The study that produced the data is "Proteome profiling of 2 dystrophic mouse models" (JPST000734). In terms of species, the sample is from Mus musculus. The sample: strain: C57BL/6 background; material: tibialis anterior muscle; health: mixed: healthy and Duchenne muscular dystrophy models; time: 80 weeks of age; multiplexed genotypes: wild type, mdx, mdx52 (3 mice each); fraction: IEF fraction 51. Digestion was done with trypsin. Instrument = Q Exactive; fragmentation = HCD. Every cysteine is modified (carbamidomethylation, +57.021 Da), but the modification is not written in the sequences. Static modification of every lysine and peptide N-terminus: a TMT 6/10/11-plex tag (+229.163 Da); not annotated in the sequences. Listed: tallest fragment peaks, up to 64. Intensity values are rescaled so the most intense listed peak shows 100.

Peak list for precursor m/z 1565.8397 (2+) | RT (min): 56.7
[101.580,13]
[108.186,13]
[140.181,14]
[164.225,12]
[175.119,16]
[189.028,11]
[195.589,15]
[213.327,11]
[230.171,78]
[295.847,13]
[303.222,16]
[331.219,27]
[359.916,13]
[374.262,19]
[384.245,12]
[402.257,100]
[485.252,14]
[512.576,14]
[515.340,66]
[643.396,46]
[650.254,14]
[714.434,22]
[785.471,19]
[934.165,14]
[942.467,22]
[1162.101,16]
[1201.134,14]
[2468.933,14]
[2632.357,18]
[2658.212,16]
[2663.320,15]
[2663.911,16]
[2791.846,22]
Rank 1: TAIQAAGYPDKVVIGMDVAASEFYR, probability 90%
Modifications: only the fixed ones
Calculated mass: 3129.6575 Da
Mass error: +2.4 ppm
Cleavages seen: 9 of 24
Protein match: Beta-enolase (Eno3, P21550)
Protein positions: 229-253
Species: Mus musculus
Precursor neutral mass: 3129.665 Da
Order not fixed by the main ion series: G7-D17, V18-E22, F23-Y24
Assignments: [(402.26, "b2"), (230.17, "intact tag"), (515.34, "b3"), (643.40, "b4"), (331.22, "b1"), (714.43, "b5"), (942.47, "y8"), (374.26, "a2"), (785.47, "b6"), (175.12, "y1"), (303.22, "a1"), (485.25, "y3"), (384.25, "b2-H2O")]